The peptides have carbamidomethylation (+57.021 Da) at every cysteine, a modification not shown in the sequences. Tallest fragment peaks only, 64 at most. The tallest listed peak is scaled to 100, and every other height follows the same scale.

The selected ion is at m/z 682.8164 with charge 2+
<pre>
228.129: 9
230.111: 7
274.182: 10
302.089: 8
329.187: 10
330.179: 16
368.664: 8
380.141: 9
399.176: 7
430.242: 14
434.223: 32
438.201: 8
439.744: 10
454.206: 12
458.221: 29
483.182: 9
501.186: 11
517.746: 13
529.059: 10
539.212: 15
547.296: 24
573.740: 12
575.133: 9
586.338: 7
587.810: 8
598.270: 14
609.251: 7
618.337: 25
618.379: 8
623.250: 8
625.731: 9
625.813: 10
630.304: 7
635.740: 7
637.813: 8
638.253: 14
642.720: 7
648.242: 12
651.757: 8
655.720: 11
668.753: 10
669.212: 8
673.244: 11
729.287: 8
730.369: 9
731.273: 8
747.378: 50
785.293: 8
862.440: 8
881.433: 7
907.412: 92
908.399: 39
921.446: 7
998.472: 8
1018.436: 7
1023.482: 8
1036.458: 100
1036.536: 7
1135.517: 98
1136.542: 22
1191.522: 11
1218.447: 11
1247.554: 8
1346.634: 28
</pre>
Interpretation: TQVECEALCVR (0.99)
Mods: only the fixed ones
Formula: C54H93N17O20S2
Theoretical neutral mass: 1363.6224 Da
Mass error: -3.1 ppm
Explained intensity: 49%
Bonds covered: 8 of 10
From protein: Collagen alpha-6(VI) chain isoform X1 (col6a4a, A0A6P6R225)
Protein positions: 2577-2587
Observed mass: 1363.618 Da
Explained peaks:
<pre>
228.129: 9 "?"
230.111: 7 "b2"
274.182: 10 "y2"
302.089: 8 "?"
329.187: 10 "b3"
330.179: 16 "?"
368.664: 8 "?"
380.141: 9 "?"
399.176: 7 "?"
430.242: 14 "?"
434.223: 32 "y3"
438.201: 8 "?"
439.744: 10 "?"
454.206: 12 "y7++"
458.221: 29 "b4"
483.182: 9 "?"
501.186: 11 "?"
517.746: 13 "?"
529.059: 10 "?"
539.212: 15 "?"
547.296: 24 "y4"
573.740: 12 "?"
575.133: 9 "?"
586.338: 7 "?"
587.810: 8 "?"
598.270: 14 "?"
609.251: 7 "?"
618.337: 25 "y5"
618.379: 8 "?"
623.250: 8 "?"
625.731: 9 "?"
625.813: 10 "?"
630.304: 7 "?"
635.740: 7 "?"
637.813: 8 "?"
638.253: 14 "?"
642.720: 7 "?"
648.242: 12 "?"
651.757: 8 "?"
655.720: 11 "?"
668.753: 10 "?"
669.212: 8 "?"
673.244: 11 "?"
729.287: 8 "b6-H2O"
730.369: 9 "y6-NH3"
731.273: 8 "?"
747.378: 50 "y6"
785.293: 8 "?"
862.440: 8 "?"
881.433: 7 "?"
907.412: 92 "y7"
908.399: 39 "?"
921.446: 7 "?"
998.472: 8 "?"
1018.436: 7 "y8-H2O"
1023.482: 8 "?"
1036.458: 100 "y8"
1036.536: 7 "?"
1135.517: 98 "y9"
1136.542: 22 "?"
1191.522: 11 "?"
1218.447: 11 "?"
1247.554: 8 "?"
1346.634: 28 "?"
</pre>

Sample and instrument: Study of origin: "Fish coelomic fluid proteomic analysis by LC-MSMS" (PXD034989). The protein sample was treated with trypsin for digestion. Acquisition instrument: timsTOF Pro.